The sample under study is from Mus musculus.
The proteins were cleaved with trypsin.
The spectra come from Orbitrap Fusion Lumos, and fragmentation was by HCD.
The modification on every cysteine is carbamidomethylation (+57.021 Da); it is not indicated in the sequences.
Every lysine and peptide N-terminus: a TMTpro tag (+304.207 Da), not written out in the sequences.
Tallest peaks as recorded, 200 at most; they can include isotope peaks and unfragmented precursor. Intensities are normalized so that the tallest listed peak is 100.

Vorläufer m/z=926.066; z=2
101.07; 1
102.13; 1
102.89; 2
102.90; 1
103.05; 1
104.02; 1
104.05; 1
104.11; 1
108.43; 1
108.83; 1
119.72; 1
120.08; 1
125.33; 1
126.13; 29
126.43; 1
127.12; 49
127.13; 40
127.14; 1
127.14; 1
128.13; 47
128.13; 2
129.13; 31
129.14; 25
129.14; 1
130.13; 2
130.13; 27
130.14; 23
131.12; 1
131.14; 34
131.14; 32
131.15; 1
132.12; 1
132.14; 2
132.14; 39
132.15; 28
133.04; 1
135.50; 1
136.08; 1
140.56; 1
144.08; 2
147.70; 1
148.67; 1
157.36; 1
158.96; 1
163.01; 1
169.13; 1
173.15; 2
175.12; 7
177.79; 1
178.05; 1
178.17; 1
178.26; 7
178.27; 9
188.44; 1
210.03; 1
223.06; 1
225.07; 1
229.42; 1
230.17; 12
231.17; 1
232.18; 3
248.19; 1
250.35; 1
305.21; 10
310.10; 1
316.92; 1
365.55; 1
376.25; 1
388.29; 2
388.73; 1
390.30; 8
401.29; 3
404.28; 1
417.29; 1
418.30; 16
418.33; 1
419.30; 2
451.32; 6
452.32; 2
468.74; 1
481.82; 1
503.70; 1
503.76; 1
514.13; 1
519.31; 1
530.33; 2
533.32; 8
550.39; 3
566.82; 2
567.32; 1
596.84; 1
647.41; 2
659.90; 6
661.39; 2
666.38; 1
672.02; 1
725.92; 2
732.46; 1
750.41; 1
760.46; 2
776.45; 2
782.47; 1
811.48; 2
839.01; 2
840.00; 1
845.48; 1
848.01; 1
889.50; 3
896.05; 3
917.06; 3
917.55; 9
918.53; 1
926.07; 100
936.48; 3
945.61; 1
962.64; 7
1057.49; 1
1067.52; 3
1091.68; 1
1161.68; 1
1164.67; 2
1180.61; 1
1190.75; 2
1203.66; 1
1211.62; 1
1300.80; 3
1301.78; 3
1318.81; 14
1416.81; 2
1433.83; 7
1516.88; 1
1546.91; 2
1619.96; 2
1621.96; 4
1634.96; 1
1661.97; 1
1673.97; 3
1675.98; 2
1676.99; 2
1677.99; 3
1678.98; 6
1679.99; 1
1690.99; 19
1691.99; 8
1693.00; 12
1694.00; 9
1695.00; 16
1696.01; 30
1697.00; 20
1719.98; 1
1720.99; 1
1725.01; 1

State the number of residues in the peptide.
It contains 10 residues.

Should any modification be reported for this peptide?
None.

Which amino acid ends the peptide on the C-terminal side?
It is arginine (R).

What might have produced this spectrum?
LDQVEKELLR, probability 0.99

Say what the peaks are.
175.12 [y1] | 401.29 [y3] | 530.33 [y4] | 962.64 [y5] | 481.82 [y5 2+] | 1091.68 [y6] | 1190.75 [y7] | 1318.81 [y8] | 659.90 [y8 2+] | 1433.83 [y9] | 418.30 [b1] | 533.32 [b2] | 661.39 [b3] | 760.46 [b4] | 889.50 [b5] | 725.92 [b7 2+] | 782.47 [b8 2+] | 839.01 [b9 2+] | 945.61 [y5-NH3] | 1300.80 [y8-H2O] | 1301.78 [y8-NH3] | 1416.81 [y9-NH3] | 1546.91 [b8-NH3] | 390.30 [a1] | 732.46 [a4] | 917.06 [precursor-H2O 2+] | 917.55 [precursor-NH3 2+] | 926.07 [precursor 2+] | 101.07 [immonium Q] | 305.21 [whole tag] | 126.13 [reporter ion] | 127.12 [reporter ion] | 127.13 [reporter ion] | 127.14 [reporter ion] | 127.14 [reporter ion] | 128.13 [reporter ion] | 128.13 [reporter ion] | 129.13 [reporter ion] | 129.14 [reporter ion] | 129.14 [reporter ion] | 130.13 [reporter ion] | 130.13 [reporter ion] | 130.14 [reporter ion] | 131.14 [reporter ion] | 131.14 [reporter ion] | 131.15 [reporter ion] | 132.14 [reporter ion] | 132.14 [reporter ion] | 132.15 [reporter ion] | 419.30 [b1 M+1]

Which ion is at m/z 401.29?
m/z 401.29 is labelled y3, which refers to the last 3 residues (LLR), charge 1+.

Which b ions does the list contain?
b1, b2, b3, b4, b5, b7, b8 and b9.

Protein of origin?
ATP synthase peripheral stalk subunit OSCP, mitochondrial (Atp5po, Q9DB20), residues 55 to 64.